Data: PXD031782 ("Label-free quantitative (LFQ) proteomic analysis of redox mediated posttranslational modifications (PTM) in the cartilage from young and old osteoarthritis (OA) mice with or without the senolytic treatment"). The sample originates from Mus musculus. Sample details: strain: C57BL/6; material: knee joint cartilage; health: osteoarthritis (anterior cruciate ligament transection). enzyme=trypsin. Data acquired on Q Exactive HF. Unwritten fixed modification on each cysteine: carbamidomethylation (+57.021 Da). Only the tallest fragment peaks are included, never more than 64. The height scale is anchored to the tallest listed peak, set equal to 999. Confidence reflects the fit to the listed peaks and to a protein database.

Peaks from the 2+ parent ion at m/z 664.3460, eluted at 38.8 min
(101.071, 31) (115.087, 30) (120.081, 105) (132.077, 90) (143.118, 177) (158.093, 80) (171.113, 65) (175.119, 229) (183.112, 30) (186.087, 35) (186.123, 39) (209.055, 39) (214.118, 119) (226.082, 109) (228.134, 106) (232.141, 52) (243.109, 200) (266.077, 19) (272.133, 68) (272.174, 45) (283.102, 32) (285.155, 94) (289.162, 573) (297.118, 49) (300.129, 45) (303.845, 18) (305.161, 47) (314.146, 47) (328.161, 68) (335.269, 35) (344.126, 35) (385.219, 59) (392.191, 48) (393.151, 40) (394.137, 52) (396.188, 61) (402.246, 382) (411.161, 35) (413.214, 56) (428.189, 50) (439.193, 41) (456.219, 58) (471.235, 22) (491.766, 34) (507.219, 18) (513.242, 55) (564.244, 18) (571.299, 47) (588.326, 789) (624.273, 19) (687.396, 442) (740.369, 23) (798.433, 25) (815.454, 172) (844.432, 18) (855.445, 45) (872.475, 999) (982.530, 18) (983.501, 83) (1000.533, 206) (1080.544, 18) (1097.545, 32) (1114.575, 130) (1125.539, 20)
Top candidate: (carb)-GINQGQVWIGGR
Estimated confidence: 85%
Modifications: carbamylation on the N-terminus; Formula: C57H90N20O17; Theoretical neutral mass: 1326.6793 Da; Mass error: -1.4 ppm; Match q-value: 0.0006; From protein: Bone marrow proteoglycan (Prg2, Q61878); Taxon: Mus musculus; Neutral mass: 1326.677 Da
Fragment ions: 872.475 is y8; 588.326 is y5; 289.162 is y3; 687.396 is y6; 402.246 is y4; 175.119 is y1; 1000.533 is y9; 243.109 is int(NQ); 143.118 is int(IG-CO); 815.454 is y7; 1114.575 is y10; 214.118 is b2; 228.134 is int(IN); 285.155 is int(GQV); 983.501 is y9-NH3; 158.093 is y1-NH3; 272.133 is y3-NH3; 328.161 is b3; 171.113 is int(IG); 385.219 is y4-NH3; 456.219 is b4; 413.214 is int(INQG); 513.242 is b5; 232.141 is y2; 428.189 is int(NQGQ); 571.299 is y5-NH3; 314.146 is int(QGQ); 300.129 is int(NQG); 855.445 is y8-NH3; 439.193 is b4-NH3; 186.123 is a2; 186.087 is int(QG); 1097.545 is y10-NH3; 101.071 is immonium Q; 798.433 is y7-NH3; 740.369 is b7; 471.235 is int(GQVW); 624.273 is b6-NH3